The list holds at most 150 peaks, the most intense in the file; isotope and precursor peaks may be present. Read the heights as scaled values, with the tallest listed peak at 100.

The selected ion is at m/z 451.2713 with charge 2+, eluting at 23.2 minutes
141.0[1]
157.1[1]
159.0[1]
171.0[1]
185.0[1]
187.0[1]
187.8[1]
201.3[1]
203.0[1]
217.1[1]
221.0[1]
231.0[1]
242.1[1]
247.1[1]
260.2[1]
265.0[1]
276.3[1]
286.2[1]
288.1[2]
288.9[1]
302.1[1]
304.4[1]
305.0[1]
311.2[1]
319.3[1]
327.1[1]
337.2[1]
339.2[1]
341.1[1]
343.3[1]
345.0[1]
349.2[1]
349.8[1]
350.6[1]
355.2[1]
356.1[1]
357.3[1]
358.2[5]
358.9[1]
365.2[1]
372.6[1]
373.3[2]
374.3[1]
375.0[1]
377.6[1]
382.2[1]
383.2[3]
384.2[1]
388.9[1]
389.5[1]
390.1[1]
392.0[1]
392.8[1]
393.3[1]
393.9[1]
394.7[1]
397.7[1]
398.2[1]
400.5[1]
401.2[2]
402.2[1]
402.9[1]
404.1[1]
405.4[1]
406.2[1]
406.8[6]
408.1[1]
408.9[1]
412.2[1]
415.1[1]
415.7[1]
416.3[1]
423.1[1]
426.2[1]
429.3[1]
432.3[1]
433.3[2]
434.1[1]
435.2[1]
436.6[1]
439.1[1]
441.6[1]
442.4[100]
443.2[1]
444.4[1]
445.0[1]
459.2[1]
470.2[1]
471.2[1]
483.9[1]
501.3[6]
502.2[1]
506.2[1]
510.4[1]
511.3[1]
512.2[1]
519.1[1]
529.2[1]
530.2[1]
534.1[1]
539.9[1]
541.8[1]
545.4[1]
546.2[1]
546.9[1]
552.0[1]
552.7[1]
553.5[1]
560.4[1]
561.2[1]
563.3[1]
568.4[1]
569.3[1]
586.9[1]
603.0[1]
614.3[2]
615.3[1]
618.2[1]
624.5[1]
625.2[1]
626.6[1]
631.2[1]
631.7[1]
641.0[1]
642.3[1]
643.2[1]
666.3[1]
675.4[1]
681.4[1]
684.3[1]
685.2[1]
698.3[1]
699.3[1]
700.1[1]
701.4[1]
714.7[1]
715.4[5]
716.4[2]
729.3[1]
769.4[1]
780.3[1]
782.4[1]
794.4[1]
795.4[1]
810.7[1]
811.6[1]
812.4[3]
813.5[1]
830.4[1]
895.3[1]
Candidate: DAVDKLLK (prob. 90%)
PTMs: none
Monoisotopic mass: 900.5280 Da
Mass error: +0.0 ppm
Share of listed intensity explained: 73%
Cleavages seen: 2 of 7
Order not shown by the fragments: D1-A2, V3-D4, K5-K8
Annotation: y4 (501.3); y6 (715.4); y6^2 (358.2); b4-H2O (383.2); a6 (614.3); parent-H2O^2 (442.4); b4-H2O M+1 (384.2); y4 M+1 (502.2); y6 M+1 (716.4)

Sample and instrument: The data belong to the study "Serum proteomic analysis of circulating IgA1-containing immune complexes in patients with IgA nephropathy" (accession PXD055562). Species: Homo sapiens. Sample conditions: material: blood serum; extract: polymeric IgA1 fraction. Proteins were subjected to digestion with trypsin. Data acquired on LTQ Orbitrap Velos. MS2 resolution: low (0.5 m/z tolerance).